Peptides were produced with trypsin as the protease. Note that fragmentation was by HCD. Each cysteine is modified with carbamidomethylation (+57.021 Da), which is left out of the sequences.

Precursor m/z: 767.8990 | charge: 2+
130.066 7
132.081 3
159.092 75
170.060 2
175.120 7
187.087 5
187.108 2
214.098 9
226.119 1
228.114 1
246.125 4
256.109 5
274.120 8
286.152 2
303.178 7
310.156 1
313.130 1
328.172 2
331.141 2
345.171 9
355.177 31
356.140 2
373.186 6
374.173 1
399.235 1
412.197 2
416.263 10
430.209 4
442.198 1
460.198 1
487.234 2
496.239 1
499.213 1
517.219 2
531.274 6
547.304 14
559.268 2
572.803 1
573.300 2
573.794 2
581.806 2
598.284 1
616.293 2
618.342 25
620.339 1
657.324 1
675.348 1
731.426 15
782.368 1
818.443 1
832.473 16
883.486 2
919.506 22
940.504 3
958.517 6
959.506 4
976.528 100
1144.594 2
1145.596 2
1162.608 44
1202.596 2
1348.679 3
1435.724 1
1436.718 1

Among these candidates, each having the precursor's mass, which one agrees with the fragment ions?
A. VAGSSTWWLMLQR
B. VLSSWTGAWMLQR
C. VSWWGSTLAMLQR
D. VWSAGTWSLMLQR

It is C, VSWWGSTLAMLQR.

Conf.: 99%
Marked peaks:
m/z 175.120: y1 +R
m/z 303.178: y2 +Q
m/z 416.263: y3 +L
m/z 547.304: y4 +M
m/z 618.342: y5 +A
m/z 731.426: y6 +L
m/z 832.473: y7 +T
m/z 919.506: y8 +S
m/z 976.528: y9 +G
m/z 1162.608: y10 +W
m/z 581.806: y10++
m/z 1348.679: y11 +W
m/z 1435.724: y12 +S
m/z 187.108: b2 +VS
m/z 373.186: b3 +W
m/z 559.268: b4 +W
m/z 616.293: b5 +G
m/z 286.152: y2-NH3
m/z 399.235: y3-NH3
m/z 958.517: y9-H2O
m/z 959.506: y9-NH3
m/z 1144.594: y10-H2O
m/z 572.803: y10-H2O++
m/z 573.300: y10-NH3++
m/z 355.177: b3-H2O
m/z 598.284: b5-H2O
m/z 531.274: a4
m/z 246.125: SW-CO internal
m/z 256.109: SW-H2O internal
m/z 274.120: SW internal
m/z 313.130: WGS-H2O internal
m/z 331.141: WGS internal
m/z 460.198: SWW internal
m/z 517.219: SWWG internal
m/z 159.092: W immonium
m/z 1145.596: y10-H2O 13C
m/z 1436.718: y12 13C